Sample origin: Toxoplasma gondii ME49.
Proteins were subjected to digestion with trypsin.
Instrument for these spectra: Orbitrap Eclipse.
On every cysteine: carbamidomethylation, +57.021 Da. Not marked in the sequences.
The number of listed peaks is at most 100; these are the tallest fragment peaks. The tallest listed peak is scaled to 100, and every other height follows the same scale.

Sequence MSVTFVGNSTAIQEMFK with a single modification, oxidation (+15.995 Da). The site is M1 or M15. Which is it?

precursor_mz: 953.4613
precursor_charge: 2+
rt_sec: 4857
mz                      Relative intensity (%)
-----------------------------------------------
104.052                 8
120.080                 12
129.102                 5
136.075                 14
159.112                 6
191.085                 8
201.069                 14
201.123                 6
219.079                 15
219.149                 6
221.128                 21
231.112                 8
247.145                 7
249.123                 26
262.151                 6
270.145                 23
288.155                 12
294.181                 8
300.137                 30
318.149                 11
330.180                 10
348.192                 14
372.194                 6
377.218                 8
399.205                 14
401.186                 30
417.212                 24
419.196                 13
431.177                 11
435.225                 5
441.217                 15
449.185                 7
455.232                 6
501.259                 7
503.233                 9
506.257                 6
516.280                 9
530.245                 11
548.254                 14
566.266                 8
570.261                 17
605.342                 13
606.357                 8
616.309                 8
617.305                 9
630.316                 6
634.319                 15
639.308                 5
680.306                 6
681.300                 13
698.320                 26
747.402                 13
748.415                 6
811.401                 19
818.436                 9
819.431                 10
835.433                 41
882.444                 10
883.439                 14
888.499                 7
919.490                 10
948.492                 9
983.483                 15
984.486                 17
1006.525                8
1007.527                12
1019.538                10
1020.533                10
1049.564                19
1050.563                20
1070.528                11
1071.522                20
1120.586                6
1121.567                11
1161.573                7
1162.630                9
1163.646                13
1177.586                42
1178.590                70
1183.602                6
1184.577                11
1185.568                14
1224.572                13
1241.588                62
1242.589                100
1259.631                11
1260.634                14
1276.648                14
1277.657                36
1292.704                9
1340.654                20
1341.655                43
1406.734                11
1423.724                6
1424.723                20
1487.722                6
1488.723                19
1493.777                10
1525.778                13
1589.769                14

The peptide is MSVTFVGNSTAIQEM[+15.9949]FK; the site is M15. Modification at M15 explains y5 at 698.320, y11 at 1241.588 and y12 at 1340.654; modification at M1 does not.

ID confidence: 99%
Fragment matches: 294.18 [y2 +FK] | 441.22 [y3 +M[+15.9949]] | 570.26 [y4 +E] | 698.32 [y5 +Q] | 811.40 [y6 +I] | 882.44 [y7 +A] | 983.48 [y8 +T] | 1070.53 [y9 +S] | 1184.58 [y10 +N] | 1241.59 [y11 +G] | 1340.65 [y12 +V] | 1487.72 [y13 +F] | 219.08 [b2 +MS] | 318.15 [b3 +V] | 419.20 [b4 +T] | 566.27 [b5 +F] | 129.10 [y1-18] | 377.22 [y3-64] | 634.32 [y5-64] | 680.31 [y5-18] | 681.30 [y5-17] | 747.40 [y6-64] | 919.49 [y8-64] | 1006.53 [y9-64] | 1177.59 [y11-64] | 1224.57 [y11-17] | 1276.65 [y12-64] | 1423.72 [y13-64] | 201.07 [b2-18] | 300.14 [b3-18] | 401.19 [b4-18] | 548.25 [b5-18] | 191.09 [a2] | 270.15 [internal SVT-18] | 288.16 [internal SVT] | 330.18 [internal VTF-18] | 348.19 [internal VTF] | 435.23 [internal SVTF] | 104.05 [Imm-M] | 120.08 [Imm-F] | 984.49 [y8 isotope]
Likely interfering peptide: RATYIPVSMYLSTDPTLTHEYEAAK [z=3] - 605.34 [b5] | 888.50 [b8] | 1019.54 [b9] | 1259.63 [y11]